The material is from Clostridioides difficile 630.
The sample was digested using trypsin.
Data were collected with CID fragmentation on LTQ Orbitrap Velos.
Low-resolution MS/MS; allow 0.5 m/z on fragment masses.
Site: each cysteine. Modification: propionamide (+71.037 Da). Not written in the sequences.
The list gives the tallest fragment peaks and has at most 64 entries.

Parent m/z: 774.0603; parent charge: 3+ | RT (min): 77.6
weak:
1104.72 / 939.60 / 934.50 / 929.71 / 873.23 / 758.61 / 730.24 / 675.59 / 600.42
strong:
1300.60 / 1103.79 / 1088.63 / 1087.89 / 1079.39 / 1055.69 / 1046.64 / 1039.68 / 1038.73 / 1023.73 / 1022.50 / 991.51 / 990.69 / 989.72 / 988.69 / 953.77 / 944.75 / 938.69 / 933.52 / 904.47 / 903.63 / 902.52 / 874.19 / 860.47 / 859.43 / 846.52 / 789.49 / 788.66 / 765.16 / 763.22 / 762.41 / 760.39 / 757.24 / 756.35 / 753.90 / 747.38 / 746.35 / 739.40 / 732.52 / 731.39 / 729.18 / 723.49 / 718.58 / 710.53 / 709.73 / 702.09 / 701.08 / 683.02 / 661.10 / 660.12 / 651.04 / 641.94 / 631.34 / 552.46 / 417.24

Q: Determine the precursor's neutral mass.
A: 2319.159 Da. Working: subtract the proton mass 1.00728 from the m/z, then multiply by 3.

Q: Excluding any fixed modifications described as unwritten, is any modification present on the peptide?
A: Yes: oxidation on M6.

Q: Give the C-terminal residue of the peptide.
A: K, that is, lysine.

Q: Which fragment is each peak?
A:
1087.89,b20++
902.52,y8+
701.08,b13-H2O++
933.52,b8+
1103.79,b10+
788.66,y7+
934.50,b8+ M+1
1104.72,b10+ M+1
600.42,b5+

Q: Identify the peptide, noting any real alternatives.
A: {"KENEVM[Oxidation]SVGLDTVNNVESLVK": "confident"}

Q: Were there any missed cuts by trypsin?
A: Missed sites: 1, after K1.